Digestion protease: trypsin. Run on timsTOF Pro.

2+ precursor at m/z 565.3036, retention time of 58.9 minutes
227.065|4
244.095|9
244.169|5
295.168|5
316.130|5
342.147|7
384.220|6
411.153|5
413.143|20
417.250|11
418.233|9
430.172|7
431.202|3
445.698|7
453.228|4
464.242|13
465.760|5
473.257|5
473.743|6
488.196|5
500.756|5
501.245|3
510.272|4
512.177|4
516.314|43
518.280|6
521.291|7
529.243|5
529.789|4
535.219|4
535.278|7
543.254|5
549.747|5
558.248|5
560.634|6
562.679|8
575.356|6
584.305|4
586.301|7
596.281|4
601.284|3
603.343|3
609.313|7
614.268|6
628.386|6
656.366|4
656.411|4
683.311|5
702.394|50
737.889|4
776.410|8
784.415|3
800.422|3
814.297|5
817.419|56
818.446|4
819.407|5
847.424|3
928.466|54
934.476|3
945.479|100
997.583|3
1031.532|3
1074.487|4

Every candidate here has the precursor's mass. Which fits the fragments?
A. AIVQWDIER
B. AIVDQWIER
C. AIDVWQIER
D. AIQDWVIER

Final answer: D, AIQDWVIER. Totals of matched b and y ions: 3 for A, 3 for B, 3 for C and 6 for D.

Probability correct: 99%
Marked peaks: 417.250 y3, 516.314 y4, 702.394 y5, 817.419 y6, 945.479 y7, 529.789 y8++, 464.242 y7-H2O++, 596.281 b5-H2O, 244.095 internal QD, 430.172 internal QDW, 529.243 internal QDWV, 543.254 internal IQDW